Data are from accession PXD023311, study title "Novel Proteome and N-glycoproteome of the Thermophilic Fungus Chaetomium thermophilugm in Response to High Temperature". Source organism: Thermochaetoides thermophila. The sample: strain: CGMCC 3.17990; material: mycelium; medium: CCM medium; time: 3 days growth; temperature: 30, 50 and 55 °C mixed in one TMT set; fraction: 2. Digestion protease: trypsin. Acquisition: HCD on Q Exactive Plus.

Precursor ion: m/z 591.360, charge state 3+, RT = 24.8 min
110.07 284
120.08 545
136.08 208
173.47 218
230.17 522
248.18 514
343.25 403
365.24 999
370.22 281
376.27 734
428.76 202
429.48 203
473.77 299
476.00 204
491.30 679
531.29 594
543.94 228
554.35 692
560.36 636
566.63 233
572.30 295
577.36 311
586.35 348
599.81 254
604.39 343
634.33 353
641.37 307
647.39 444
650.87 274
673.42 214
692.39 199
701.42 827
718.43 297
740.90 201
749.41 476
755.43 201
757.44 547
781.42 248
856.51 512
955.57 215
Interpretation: [TMT6plex]-VAGAATGVVVASPSK[TMT6plex]
Probability correct: 99%
Formula: C73[13C]8H140N18[15N]2O23
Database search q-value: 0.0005
From protein: Glucoamylase (CTHT_0002240, G0RZA2)
Location: 95-109
Species: Chaetomium thermophilum
Observed mass: 1771.058 Da
Peak identities:
110.07 284 ?
120.08 545 ?
136.08 208 ?
173.47 218 ?
230.17 522 intact tag
248.18 514 ?
343.25 403 ?
365.24 999 ?
370.22 281 ?
376.27 734 y1
428.76 202 ?
429.48 203 ?
473.77 299 ?
476.00 204 ?
491.30 679 ?
531.29 594 ?
543.94 228 ?
554.35 692 ?
560.36 636 y3
566.63 233 ?
572.30 295 ?
577.36 311 ?
586.35 348 ?
599.81 254 ?
604.39 343 ?
634.33 353 ?
641.37 307 ?
647.39 444 y4
650.87 274 ?
673.42 214 ?
692.39 199 ?
701.42 827 ?
718.43 297 y5
740.90 201 ?
749.41 476 ?
755.43 201 ?
757.44 547 b7
781.42 248 ?
856.51 512 b8
955.57 215 b9